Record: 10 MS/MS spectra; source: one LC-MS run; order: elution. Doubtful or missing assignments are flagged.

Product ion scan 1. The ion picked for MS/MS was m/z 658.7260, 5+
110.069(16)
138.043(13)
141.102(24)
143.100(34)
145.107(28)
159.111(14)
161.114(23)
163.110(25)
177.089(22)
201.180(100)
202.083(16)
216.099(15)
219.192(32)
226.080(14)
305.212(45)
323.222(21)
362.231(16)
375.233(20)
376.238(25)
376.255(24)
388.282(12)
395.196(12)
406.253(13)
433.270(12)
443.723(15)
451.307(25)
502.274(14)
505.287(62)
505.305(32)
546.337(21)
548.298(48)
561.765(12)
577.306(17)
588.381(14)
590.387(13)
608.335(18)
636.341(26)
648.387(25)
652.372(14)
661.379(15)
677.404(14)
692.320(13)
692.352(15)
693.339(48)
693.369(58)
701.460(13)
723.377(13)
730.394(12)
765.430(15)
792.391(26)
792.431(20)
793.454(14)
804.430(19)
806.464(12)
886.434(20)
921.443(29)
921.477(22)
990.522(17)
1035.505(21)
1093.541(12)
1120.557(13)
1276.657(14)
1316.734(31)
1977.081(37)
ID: [iTRAQ8plex]-AEMGVENSPAGGTK[iTRAQ8plex]PEDSK[iTRAQ8plex]EEGSA
Reliability: 0.90
Other contenders: -
Calculated mass: 3288.6548 Da
Protein match: Heat shock factor-binding protein (Ahy_A06g027029, A0A445CME2)
Peak assignments: 177.09 (y(2)) | 376.26 (b(1)) | 505.31 (b(2)) | 636.34 (b(3)) | 693.37 (b(4)) | 792.43 (b(5)) | 921.48 (b(6)) | 1035.51 (b(7)) | 216.10 (y(3)-18) | 608.34 (a(3))

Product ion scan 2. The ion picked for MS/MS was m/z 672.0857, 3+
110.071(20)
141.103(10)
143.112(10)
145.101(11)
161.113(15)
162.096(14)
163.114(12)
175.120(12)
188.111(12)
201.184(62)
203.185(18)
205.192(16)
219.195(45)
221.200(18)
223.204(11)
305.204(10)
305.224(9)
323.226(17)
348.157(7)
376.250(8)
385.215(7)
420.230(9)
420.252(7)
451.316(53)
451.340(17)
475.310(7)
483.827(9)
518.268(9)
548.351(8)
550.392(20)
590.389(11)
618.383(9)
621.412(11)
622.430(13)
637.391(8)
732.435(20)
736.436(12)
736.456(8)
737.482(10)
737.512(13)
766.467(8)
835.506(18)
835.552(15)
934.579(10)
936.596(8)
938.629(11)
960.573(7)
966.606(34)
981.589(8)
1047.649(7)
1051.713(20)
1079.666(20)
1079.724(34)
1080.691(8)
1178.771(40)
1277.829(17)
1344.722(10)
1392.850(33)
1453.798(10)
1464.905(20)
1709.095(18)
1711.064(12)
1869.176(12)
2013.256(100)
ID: [iTRAQ8plex]-K[iTRAQ8plex]TQNVVDAVK[iTRAQ8plex]
Reliability: 0.98
Other contenders: -
Calculated mass: 2013.2351 Da
Protein match: Uncharacterized protein (Ahy_B09g099257, A0A444XTA7)
Peak assignments: 451.32 (y(1)) | 550.39 (y(2)) | 621.41 (y(3)) | 736.46 (y(4)) | 835.51 (y(5)) | 934.58 (y(6)) | 737.51 (b(1)) | 966.61 (b(3)) | 938.63 (a(3))

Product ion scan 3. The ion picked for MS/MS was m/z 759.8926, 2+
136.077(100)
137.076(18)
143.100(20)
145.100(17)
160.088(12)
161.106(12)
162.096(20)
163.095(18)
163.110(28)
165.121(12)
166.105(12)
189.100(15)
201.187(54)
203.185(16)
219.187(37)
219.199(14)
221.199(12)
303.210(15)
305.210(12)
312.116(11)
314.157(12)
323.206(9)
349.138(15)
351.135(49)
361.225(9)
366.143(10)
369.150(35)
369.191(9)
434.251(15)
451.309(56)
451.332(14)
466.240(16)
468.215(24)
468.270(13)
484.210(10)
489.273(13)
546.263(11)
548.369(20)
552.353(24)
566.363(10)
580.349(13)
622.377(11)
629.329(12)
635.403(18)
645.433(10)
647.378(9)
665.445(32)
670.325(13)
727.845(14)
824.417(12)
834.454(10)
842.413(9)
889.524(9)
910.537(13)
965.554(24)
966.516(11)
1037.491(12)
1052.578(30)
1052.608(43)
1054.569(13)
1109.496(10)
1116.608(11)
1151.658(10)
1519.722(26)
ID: not identified

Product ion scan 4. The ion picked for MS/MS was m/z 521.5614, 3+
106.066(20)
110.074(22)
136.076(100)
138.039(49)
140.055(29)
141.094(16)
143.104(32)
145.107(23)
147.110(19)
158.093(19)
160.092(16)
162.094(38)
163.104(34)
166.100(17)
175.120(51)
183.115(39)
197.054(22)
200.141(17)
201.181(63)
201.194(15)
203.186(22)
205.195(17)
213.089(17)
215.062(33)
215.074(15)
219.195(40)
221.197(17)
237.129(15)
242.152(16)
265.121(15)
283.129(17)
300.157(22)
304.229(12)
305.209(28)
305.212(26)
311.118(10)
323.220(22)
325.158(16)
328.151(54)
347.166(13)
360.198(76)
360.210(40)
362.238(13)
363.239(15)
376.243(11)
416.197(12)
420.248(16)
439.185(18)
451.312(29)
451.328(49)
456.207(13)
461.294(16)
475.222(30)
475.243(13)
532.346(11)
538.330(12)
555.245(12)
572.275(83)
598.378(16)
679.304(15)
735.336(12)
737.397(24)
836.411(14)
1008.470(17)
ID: no reliable match

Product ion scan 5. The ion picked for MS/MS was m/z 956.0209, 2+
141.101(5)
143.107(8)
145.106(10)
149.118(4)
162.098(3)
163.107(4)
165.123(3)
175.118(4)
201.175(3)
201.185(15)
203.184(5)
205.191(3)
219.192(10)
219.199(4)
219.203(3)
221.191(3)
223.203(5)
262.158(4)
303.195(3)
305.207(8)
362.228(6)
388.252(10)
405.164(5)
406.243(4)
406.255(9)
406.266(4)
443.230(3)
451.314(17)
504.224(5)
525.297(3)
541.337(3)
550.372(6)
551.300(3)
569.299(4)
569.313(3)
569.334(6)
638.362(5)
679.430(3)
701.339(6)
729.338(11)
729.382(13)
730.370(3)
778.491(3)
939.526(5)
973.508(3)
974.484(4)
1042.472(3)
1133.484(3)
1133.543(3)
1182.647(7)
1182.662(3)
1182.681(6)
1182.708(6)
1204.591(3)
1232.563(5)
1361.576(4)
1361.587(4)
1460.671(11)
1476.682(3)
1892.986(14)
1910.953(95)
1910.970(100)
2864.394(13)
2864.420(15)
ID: [iTRAQ8plex]-TYC[Carbamidomethyl]PFC[Carbamidomethyl]VEVK[iTRAQ8plex]
Reliability: 0.90
Other contenders: -
Calculated mass: 1909.9892 Da
Protein match: Glutaredoxin (Ahy_A06g029944, A0A445CUP0)
Peak assignments: 451.31 (y(1)) | 550.37 (y(2)) | 679.43 (y(3)) | 778.49 (y(4)) | 1182.65 (y(7)) | 406.27 (b(1)) | 569.33 (b(2)) | 729.34 (b(3)) | 1133.48 (b(6)) | 1232.56 (b(7)) | 1361.59 (b(8)) | 1460.67 (b(9)) | 551.30 (b(2)-18) | 541.34 (a(2)) | 1910.97 (p)

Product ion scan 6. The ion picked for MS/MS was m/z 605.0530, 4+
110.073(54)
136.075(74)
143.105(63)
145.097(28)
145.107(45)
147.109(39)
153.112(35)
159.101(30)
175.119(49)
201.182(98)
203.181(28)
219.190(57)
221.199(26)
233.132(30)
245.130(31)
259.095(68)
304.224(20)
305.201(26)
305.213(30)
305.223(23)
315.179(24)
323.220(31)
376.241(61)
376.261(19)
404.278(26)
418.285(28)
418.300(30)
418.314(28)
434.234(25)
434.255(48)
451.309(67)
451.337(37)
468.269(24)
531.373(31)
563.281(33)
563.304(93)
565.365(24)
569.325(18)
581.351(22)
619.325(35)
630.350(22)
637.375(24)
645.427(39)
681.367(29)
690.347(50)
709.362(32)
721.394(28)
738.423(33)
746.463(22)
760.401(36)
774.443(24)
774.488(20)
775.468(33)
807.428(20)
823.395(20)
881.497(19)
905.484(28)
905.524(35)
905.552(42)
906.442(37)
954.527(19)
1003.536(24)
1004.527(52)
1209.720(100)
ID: not identified

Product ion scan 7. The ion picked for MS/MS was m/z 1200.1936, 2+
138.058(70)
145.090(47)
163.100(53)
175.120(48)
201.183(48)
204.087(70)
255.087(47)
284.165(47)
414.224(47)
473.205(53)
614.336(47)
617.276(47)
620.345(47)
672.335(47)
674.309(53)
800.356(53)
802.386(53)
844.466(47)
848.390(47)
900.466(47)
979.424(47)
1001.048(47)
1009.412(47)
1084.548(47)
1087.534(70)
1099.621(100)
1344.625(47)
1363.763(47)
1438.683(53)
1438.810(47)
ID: unknown

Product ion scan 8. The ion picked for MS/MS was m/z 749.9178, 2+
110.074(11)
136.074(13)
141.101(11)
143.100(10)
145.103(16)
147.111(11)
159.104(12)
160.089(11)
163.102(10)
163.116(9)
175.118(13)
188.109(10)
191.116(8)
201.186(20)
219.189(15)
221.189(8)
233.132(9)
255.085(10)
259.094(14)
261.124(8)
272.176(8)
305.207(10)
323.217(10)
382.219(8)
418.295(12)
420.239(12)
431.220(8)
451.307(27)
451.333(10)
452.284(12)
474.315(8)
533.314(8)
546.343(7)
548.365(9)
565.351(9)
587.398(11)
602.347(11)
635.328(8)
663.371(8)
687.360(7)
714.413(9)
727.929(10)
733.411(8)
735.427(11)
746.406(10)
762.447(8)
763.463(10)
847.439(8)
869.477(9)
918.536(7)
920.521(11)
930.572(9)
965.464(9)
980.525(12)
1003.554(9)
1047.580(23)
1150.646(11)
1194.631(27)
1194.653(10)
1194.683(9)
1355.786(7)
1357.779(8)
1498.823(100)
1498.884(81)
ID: [iTRAQ8plex]-FSLTPYITPR
Reliability: 0.65
Other contenders: -
Peak assignments: 175.12 (y(1)) | 272.18 (y(2)) | 746.41 (y(6)) | 1047.58 (y(9)) | 452.28 (b(1)) | 735.43 (b(4)-18) | 136.07 (immonium Y)

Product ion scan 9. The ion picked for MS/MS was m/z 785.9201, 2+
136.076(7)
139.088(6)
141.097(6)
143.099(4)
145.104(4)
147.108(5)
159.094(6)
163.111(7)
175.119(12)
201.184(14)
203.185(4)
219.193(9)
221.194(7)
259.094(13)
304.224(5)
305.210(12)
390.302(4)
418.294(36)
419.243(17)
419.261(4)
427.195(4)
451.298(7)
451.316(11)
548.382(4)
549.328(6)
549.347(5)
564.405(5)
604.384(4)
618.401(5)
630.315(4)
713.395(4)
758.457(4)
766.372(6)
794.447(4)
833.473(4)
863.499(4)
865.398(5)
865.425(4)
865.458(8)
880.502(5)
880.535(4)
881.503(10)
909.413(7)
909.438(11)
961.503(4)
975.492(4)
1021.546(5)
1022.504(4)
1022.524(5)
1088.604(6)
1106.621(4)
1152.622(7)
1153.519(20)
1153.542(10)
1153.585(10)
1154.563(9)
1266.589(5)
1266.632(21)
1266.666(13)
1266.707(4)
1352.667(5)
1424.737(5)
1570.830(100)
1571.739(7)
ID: [iTRAQ8plex]-IMLGNFGDMLR
Reliability: 0.75
Other contenders: -
Peak assignments: 175.12 (y(1)) | 419.24 (y(3)) | 909.41 (y(8)) | 1022.50 (y(9)) | 1153.54 (y(10)) | 418.29 (b(1)) | 549.33 (b(2)) | 833.47 (b(5)) | 1152.62 (b(8)) | 1266.63 (b(9)-17) | 390.30 (a(1)) | 1570.83 (p) | 305.21 (tag ion)

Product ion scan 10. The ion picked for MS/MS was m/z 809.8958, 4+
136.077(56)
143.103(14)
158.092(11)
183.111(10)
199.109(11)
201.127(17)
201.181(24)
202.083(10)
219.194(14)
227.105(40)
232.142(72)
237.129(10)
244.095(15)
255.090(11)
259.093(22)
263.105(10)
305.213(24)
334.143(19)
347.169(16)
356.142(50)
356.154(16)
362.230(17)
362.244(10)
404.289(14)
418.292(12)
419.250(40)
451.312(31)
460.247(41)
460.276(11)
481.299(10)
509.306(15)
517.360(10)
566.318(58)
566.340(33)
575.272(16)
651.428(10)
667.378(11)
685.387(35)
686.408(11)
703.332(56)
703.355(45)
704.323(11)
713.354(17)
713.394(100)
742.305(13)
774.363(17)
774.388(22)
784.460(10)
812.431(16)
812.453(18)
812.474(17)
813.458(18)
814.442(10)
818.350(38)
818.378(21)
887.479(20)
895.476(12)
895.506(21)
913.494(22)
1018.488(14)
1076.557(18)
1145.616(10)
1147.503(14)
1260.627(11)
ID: [iTRAQ8plex]-GGFAPGIARPTTPMPSSSAMSLGNSSGPSGR
Reliability: 0.35
Other contenders: [iTRAQ8plex]-GGFAPGIARPTTPMPSSSAMSIGNSSGPSGR [0.35]; [iTRAQ8plex]-GFGFVTYSSPEEVNSAIESLDGADLNGR picked at isotope +1 [0.15]
Peak assignments, taking the likeliest candidate: 232.14 (y(2)) | 237.13 (y(5)(2+)) | 818.38 (y(9)) | 1018.49 (y(11)) | 575.27 (y(12)(2+)) | 362.23 (b(1)) | 419.25 (b(2)) | 566.32 (b(3)) | 566.34 (b(9)(2+)) | 158.09 (y(1)-17) | 913.49 (b(16)-17(2+)) | 305.21 (tag ion)

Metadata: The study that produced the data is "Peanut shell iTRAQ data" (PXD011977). Taxon: Arachis hypogaea. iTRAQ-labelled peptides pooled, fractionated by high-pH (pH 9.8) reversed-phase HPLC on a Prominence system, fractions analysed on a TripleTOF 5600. Enzyme: trypsin. MS instrument: TripleTOF 5600.